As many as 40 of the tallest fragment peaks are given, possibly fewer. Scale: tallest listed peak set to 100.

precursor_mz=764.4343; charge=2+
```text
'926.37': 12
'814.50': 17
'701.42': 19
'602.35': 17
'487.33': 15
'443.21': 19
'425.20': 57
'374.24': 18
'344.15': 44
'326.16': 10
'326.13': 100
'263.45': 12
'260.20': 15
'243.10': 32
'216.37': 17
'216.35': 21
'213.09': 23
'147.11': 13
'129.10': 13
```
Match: (+42.01)-AETVASILVDLNLK
Assignment confidence: confident, 99%
Close rivals: -
Chemical formula: C68H118N16O23
Theoretical neutral mass: 1526.8556 Da
Precursor error: -1.0 ppm
Explained intensity: 80%
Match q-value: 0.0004
Source protein: DEAD/DEAH box RNA helicase (Ski2) (KXV57_007006, A0A9P8NGL4)
Observed mass: 1526.854 Da
Order taken from the database: A1-E2, A5-I7
Annotated peaks: 129.10 is y1-H2O | 147.11 is y1 | 243.10 is b2 | 260.20 is y2 | 326.13 is b3-H2O | 344.15 is b3 | 374.24 is y3 | 425.20 is b4-H2O | 443.21 is b4 | 487.33 is y4 | 602.35 is y5 | 701.42 is y6 | 814.50 is y7

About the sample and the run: Taxon: Aspergillus fumigatus CEA10. Cleaved with trypsin. Mass spectrometer: Q Exactive HF.